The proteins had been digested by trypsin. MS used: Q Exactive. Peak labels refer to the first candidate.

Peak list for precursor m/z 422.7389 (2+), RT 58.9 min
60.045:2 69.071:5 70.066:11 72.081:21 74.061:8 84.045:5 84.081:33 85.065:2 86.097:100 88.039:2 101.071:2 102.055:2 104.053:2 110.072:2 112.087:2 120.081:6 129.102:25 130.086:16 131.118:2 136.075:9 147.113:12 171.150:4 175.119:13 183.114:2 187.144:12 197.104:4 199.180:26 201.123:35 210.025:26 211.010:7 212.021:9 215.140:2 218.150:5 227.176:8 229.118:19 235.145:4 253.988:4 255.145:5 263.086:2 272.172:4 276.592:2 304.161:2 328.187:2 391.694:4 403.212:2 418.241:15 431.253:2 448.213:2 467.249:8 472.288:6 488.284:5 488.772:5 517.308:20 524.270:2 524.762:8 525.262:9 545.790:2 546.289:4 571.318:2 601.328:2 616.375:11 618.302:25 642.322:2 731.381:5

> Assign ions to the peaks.
175.12 y1
272.17 y2
403.21 y3
618.30 y5
731.38 y6
227.18 b2
255.15 y2-NH3
199.18 a2
60.05 S immonium
70.07 P immonium
84.05 Q-NH3 immonium
86.10 L/I immonium
101.07 Q immonium
104.05 M immonium
112.09 R-NH3 immonium

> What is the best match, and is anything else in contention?
ILSQMPR (high)
Further peaks fit a co-eluting peptide: DLVVTAAR, charge 2, m/z 422.75; its peaks: b2 229.12, b3 328.19, y4 418.24, y5 517.31, y6 616.38